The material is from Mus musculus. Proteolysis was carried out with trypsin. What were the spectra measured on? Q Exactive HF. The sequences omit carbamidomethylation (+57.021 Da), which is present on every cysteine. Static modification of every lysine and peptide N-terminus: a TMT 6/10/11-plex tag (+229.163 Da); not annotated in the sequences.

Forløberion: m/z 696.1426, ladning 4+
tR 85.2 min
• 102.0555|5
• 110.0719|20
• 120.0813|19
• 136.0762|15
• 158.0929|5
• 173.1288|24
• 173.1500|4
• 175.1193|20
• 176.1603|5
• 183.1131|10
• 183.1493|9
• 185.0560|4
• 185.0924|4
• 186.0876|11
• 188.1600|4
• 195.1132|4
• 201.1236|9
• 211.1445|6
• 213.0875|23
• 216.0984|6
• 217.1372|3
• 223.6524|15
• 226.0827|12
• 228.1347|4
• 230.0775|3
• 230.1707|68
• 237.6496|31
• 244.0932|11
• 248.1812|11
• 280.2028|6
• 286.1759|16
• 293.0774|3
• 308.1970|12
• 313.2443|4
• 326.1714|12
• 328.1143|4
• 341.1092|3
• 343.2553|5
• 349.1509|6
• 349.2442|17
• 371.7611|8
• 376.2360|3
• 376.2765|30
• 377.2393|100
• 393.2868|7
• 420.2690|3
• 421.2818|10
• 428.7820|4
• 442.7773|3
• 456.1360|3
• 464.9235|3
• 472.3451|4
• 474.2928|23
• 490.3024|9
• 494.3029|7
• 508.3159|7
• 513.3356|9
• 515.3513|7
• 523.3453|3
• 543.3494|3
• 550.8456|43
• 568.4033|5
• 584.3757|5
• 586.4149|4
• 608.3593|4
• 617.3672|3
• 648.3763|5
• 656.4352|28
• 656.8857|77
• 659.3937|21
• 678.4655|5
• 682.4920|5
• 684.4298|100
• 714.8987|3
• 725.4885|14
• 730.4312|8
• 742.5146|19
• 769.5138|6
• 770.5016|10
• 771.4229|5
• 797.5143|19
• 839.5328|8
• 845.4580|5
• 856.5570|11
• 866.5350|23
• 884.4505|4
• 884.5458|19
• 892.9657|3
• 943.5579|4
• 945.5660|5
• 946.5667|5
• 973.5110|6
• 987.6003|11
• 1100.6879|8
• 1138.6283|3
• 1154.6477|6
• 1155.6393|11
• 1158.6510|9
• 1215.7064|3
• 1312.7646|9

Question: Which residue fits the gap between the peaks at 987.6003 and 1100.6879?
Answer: Subtraction gives 113.0876, which matches the residue mass of leucine or isoleucine (L/I) (113.0841).

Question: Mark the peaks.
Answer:
imm(E)	102.0555
imm(F)	120.0813
y1-NH3+	158.0929
internal IS-CO	173.1288
y1+	175.1193
internal IS-H2O	183.1131
internal PL-CO	183.1493
internal DP-CO	185.0924
internal PP	195.1132
internal IS	201.1236
internal PL	211.1445
internal DP	213.0875
internal NE-CO	216.0984
internal NE-H2O	226.0827
internal IN	228.1347
internal ND	230.0775
cleaved tag	230.1707
internal NE	244.0932
internal PPL	308.1970
internal PDL	326.1714
internal DPD	328.1143
a1+	349.2442
y4++	371.7611
b1+	377.2393
y5-NH3++	420.2690
internal PPLI	421.2818
y5++	428.7820
b2+	474.2928
y6++	494.3029
internal PPLIS	508.3159
y2-NH3+	515.3513
a3+	543.3494
y7++	550.8456
internal PIK	568.4033
y8++	608.3593
y9-NH3++	648.3763
a4+	656.4352
y9++	656.8857
b4+	684.4298
y4-NH3+	725.4885
y4+	742.5146
a5+	769.5138
y11++	771.4229
b5+	797.5143
y5-NH3+	839.5328
y5+	856.5570
b6-H2O+	866.5350
y13-NH3++	884.4505
b6+	884.5458
y13++	892.9657
y6+	987.6003
y7+	1100.6879
y8+	1215.7064
y9+	1312.7646

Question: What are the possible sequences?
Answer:
1. FPPLISINENDPDLMNPIKR: very high

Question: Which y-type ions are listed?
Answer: y1, y4, y5, y6, y7, y8, y9, y11 and y13.

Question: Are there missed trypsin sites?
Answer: 1 (after K19).